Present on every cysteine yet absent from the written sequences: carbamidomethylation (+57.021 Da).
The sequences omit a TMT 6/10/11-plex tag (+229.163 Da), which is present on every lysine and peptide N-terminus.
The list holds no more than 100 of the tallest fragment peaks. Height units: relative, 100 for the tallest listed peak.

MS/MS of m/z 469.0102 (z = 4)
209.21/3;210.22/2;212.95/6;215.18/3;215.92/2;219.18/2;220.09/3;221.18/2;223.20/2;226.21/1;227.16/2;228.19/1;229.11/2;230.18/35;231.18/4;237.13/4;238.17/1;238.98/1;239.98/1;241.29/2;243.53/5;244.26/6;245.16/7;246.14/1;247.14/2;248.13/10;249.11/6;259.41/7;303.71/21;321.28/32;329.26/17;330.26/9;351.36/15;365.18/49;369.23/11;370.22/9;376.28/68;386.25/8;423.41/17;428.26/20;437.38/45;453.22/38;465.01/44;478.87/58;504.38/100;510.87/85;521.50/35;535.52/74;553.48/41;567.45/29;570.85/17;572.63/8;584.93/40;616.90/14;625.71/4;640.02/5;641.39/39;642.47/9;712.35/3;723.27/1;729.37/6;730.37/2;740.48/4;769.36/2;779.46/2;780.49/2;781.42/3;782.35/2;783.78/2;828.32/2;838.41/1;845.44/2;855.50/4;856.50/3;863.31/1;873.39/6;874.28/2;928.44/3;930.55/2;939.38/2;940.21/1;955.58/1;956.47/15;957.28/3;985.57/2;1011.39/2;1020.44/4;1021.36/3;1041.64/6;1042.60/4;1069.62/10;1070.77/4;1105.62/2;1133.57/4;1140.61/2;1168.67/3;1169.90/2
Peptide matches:
1) RMPDGSM(+15.99)LVHQK (prob. 0.99)
Modified residues: oxidation on M7 | Molecular formula: C74[13C]8H139N21[15N]2O22S2 | Monoisotopic mass: 1872.0116 Da | Mass error: +0.1 ppm | Cleavages seen: 9 of 11 | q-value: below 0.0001
Peak labels: y1 (376.28) | y2 (504.38) | y3 (641.39) | y3 2+ (321.28) | y4 (740.48) | y10 3+ (453.22) | b1 (386.25) | b4 (729.37) | b4 2+ (365.18) | b6 (873.39) | b6 2+ (437.38) | b7 (1020.44) | b7 2+ (510.87) | b8 (1133.57) | b8 2+ (567.45) | b9 2+ (616.90) | y7-H2O (1069.62) | b4-NH3 (712.35) | b6-H2O 2+ (428.26) | y3 isotope (642.47) | b4 isotope (730.37) | b6 isotope (874.28) | b7 isotope (1021.36) | y7-H2O isotope (1070.77)

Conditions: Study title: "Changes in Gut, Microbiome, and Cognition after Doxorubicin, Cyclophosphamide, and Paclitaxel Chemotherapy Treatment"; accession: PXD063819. Sample species: Mus musculus. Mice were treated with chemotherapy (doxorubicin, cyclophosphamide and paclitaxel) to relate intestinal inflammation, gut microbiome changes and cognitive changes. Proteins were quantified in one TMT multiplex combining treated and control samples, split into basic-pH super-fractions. Protein digestion was performed with trypsin. Run on Orbitrap Eclipse. Fragments were measured at unit resolution, so match them within 0.5 m/z.